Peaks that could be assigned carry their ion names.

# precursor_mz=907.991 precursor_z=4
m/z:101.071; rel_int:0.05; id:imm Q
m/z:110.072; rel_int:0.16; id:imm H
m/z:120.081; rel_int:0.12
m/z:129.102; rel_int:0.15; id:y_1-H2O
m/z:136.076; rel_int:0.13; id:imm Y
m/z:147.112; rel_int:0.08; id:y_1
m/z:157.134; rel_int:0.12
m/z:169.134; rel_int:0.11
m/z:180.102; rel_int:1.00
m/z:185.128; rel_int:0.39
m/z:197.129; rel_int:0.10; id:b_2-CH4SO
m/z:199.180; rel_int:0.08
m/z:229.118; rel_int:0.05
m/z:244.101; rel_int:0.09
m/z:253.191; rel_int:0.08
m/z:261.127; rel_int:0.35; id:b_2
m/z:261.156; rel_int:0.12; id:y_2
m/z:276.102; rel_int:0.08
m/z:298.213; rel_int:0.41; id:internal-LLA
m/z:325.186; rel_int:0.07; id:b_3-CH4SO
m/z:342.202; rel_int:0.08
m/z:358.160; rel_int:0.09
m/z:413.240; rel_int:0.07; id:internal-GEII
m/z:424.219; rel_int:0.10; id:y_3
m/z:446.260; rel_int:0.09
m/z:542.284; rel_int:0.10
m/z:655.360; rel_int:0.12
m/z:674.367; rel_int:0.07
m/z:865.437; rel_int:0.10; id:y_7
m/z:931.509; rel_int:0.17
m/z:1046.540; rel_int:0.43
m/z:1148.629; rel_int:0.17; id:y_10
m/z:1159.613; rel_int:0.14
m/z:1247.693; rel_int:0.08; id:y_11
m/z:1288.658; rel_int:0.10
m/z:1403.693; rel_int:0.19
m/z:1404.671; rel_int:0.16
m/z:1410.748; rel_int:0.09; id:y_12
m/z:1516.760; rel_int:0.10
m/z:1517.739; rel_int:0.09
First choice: LM(ox)QSGEIINLILRDEAIHGVYVGLLAQEIYNK - probable
Modified residues: oxidation on M2 | Formula: C163H266N42O49S | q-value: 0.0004 | Protein match: Ribonucleoside-diphosphate reductase subunit beta (nrdF, P50621) | Protein's organism: Bacillus subtilis

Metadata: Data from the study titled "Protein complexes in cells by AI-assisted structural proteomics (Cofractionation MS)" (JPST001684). The material is from Bacillus subtilis subsp. subtilis str. 168. Sample conditions: strain: 168. The protease here was trypsin. Measured on Q Exactive.